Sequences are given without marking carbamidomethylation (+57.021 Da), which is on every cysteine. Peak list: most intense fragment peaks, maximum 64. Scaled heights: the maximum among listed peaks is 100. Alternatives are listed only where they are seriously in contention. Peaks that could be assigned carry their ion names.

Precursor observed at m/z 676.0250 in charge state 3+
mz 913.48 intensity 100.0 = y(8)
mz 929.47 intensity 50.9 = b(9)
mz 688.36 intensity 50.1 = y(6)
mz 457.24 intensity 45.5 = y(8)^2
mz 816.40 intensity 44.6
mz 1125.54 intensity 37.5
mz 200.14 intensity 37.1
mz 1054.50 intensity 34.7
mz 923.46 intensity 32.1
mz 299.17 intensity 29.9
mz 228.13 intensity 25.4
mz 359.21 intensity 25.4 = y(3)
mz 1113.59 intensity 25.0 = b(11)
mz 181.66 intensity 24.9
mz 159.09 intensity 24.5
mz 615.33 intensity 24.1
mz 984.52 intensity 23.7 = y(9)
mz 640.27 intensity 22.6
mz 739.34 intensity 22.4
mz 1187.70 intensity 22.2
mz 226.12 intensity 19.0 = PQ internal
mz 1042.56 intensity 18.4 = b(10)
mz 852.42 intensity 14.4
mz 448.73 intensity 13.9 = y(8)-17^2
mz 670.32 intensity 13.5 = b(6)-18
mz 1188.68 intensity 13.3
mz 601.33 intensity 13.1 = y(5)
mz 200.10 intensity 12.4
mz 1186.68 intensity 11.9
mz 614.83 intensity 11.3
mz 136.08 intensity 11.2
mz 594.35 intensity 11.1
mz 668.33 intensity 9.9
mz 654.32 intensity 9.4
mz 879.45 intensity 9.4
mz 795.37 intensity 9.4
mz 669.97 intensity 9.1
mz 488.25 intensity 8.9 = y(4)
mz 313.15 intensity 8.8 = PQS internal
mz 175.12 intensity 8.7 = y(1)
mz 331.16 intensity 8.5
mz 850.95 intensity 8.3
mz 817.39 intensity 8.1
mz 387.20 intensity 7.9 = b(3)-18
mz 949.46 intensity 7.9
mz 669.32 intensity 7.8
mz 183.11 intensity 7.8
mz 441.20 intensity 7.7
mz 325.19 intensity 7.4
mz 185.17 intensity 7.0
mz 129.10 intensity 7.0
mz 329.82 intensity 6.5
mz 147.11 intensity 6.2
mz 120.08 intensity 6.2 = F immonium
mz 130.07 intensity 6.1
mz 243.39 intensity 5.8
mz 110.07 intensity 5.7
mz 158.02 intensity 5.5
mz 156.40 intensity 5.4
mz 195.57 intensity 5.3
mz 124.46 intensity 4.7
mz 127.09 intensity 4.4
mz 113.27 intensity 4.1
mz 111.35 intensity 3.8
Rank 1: KFEPGEGALLAPQSIEPSR - high, 99%
Mods: none | Monoisotopic mass: 2025.0531 Da | Intensity explained: 40% | Bonds covered: 8 of 18 | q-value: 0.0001 | Protein match: Probable conserved Mce associated protein (Rv0177, O07421) | Protein's organism: Mycobacterium tuberculosis | Residues whose order the peaks leave open: K1-L9, P12-Q13, P17-S18
Looks chimeric with: NLAMALVGDHPGAS (2+, m/z 676.84): 228.13 b(2) | 299.17 b(3) | 331.16 y(4) | 640.27 y(7) | 739.34 y(8) | 852.42 y(9) | 923.46 y(10) | 1054.50 y(11) | 1125.54 y(12)

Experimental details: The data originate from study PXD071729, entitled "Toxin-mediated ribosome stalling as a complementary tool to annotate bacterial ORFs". The sample was obtained from Mycobacterium tuberculosis H37Rv. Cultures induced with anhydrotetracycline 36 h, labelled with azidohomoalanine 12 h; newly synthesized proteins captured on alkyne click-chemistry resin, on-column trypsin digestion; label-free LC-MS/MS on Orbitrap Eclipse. Protease used: trypsin. Note that the instrument was Orbitrap Eclipse.